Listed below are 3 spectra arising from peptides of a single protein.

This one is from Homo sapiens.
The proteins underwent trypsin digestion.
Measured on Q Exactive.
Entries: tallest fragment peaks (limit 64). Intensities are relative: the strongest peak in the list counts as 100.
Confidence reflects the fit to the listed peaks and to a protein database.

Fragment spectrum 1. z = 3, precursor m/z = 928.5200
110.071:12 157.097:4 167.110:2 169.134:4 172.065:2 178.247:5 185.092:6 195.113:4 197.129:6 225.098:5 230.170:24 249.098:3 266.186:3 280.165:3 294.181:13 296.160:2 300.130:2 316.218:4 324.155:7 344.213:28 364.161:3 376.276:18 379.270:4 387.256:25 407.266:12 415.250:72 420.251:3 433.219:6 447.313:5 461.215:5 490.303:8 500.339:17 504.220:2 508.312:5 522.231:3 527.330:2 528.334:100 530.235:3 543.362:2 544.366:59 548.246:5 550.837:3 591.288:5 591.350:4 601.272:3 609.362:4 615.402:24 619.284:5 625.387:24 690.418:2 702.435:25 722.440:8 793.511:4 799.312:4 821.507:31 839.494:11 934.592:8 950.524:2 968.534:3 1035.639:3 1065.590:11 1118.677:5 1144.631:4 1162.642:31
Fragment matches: 376.276 is y1 +K[TMT6plex], 447.313 is y2 +A, 544.366 is y3 +P, 615.402 is y4 +A, 702.435 is y5 +S, 839.494 is y6 +H, 420.251 is y6²⁺, 968.534 is y7 +E, 1065.590 is y8 +P, 1162.642 is y9 +P, 344.213 is b1 +[TMT6plex]-N, 415.250 is b2 +A, 528.334 is b3 +L, 625.387 is b4 +P, 722.440 is b5 +P, 821.507 is b6 +V, 934.592 is b7 +L, 1035.639 is b8 +T, 950.524 is y7-H2O, 1144.631 is y9-H2O, 1118.677 is b9-H2O, 316.218 is a1, 387.256 is a2, 500.339 is a3, 793.511 is a6, 157.097 is int(SP-CO), 169.134 is int(PV-CO), 185.092 is int(SP), 195.113 is int(PP), 197.129 is int(PV), 225.098 is int(HS), 294.181 is int(PPV), 300.130 is int(NGQ), 324.155 is int(PPE), 364.161 is int(PEH), 407.266 is int(LPPV), 461.215 is int(PPEH), 508.312 is int(PPVLT), 522.231 is int(PEHSA), 548.246 is int(PPEHS), 609.362 is int(PPVLTT), 619.284 is int(PPEHSA), 110.071 is immonium H, 230.170 is tag ion
Top hit: [TMT6plex]-NALPPVLTTVNGQSPPEHSAPAK[TMT6plex]
Reliability: high, 99%
Other contenders: none close

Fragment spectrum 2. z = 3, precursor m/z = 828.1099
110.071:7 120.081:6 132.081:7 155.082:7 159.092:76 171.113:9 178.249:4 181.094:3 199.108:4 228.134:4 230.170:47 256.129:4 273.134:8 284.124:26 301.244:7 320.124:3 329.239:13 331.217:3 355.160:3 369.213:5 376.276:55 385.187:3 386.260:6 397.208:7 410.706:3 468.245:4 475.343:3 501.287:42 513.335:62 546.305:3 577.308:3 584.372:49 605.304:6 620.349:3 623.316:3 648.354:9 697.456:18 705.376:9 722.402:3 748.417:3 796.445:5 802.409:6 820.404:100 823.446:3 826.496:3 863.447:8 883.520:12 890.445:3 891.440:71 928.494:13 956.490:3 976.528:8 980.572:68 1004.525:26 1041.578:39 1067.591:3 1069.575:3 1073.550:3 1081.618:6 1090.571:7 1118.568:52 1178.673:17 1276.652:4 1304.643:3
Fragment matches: 376.276 is y1 +K[TMT6plex], 513.335 is y2 +H, 584.372 is y3 +A, 697.456 is y4 +I, 826.496 is y5 +E, 883.520 is y6 +G, 980.572 is y7 +P, 1081.618 is y8 +T, 1178.673 is y9 +P, 796.445 is y12²⁺ +INW, 329.239 is b1 +[TMT6plex]-V, 386.260 is b2 +G, 501.287 is b3 +D, 648.354 is b4 +F, 705.376 is b5 +G, 820.404 is b6 +D, 891.440 is b7 +A, 1004.525 is b8 +I, 1118.568 is b9 +N, 1304.643 is b10 +W, 823.446 is y13-NH3²⁺, 301.244 is a1, 863.447 is a7, 976.528 is a8, 1090.571 is a9, 1276.652 is a10, 155.082 is int(PG), 171.113 is int(PT-CO), 199.108 is int(PT), 228.134 is int(IN), 256.129 is int(TPG), 284.124 is int(PGE), 320.124 is int(GDF), 385.187 is int(WPT), 397.208 is int(PGEI), 468.245 is int(PGEIA), 605.304 is int(PGEIAH), 110.071 is immonium H, 120.081 is immonium F, 159.092 is immonium W, 230.170 is tag ion
Top hit: [TMT6plex]-VGDFGDAINWPTPGEIAHK[TMT6plex]
Reliability: high, 99%
Other contenders: none close

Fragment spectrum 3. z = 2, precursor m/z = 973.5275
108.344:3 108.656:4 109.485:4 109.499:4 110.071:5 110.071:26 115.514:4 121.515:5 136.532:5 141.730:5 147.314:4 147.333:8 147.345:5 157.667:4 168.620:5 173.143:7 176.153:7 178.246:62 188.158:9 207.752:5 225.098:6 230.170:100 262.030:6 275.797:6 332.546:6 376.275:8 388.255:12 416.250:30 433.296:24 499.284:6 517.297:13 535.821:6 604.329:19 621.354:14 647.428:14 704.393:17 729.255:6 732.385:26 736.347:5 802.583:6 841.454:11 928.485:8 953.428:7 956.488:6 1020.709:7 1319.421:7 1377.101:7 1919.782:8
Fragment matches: 376.275 is y1 +K[TMT6plex], 433.296 is y2 +G, 647.428 is y4 +TL, 416.250 is b1 +[TMT6plex]-W, 517.297 is b2 +T, 604.329 is b3 +S, 732.385 is b4 +Q, 499.284 is b2-H2O, 388.255 is a1, 704.393 is a4, 110.071 is immonium H, 230.170 is tag ion
Top hit: [TMT6plex]-WTSQHSNTQTLGK[TMT6plex]
Reliability: high, 99%
Other contenders: none close

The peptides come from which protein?
La-related protein 1 (LARP1, Q6PKG0).

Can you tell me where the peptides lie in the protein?
NALPPVLTTVNGQSPPEHSAPAK (130-152), VGDFGDAINWPTPGEIAHK (167-185), WTSQHSNTQTLGK (1084-1096).

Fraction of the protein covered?
5% of the sequence (55 out of 1096 residues).